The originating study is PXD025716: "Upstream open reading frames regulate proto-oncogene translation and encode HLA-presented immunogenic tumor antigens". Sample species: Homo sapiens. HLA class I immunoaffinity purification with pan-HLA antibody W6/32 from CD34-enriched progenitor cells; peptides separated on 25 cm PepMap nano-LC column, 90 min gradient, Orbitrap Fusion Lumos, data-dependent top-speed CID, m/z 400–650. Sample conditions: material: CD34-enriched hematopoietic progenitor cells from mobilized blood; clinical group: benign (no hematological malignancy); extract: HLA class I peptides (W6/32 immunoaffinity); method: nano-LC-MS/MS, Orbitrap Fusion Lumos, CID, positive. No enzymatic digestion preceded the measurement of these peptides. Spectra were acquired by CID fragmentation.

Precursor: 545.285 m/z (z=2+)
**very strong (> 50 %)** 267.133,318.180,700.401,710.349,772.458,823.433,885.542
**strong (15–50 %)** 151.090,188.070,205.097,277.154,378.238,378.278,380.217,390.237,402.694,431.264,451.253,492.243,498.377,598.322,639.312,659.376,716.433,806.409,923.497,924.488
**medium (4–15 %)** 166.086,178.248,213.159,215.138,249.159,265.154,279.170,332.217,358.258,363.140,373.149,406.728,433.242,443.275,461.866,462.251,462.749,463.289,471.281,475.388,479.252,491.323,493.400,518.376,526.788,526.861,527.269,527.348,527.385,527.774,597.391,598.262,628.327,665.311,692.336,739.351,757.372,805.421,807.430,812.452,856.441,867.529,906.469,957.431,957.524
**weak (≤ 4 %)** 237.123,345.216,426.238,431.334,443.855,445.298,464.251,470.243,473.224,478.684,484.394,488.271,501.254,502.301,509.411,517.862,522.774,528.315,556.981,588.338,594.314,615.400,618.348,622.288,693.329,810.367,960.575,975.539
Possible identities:
#1 TYNIFAITF (high)
Elemental formula: C54H76N10O14
Calculated mass: 1088.5542 Da
Matched intensity: 34%
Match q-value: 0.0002
Protein match: E3 ubiquitin-protein ligase UBR2 (UBR2, Q8IWV8)
Species: Homo sapiens
Order not shown by the fragments: T1-I4
Peak annotations:
| m/z | ion |
|---|---|
| 166.086 | y1 |
| 237.123 | a2 |
| 267.133 | y2 |
| 380.217 | y3 |
| 433.242 | y4-H2O |
| 451.253 | y4 |
| 464.251 | a4 |
| 492.243 | b4 |
| 598.322 | y5 |
| 622.288 | b5-NH3 |
| 639.312 | b5 |
| 692.336 | b6-H2O |
| 710.349 | b6 |
| 805.421 | b7-H2O |
| 806.409 | b7-NH3 |
| 807.430 | y7-H2O |
| 823.433 | b7 |
| 906.469 | b8-H2O |
| 924.488 | b8 |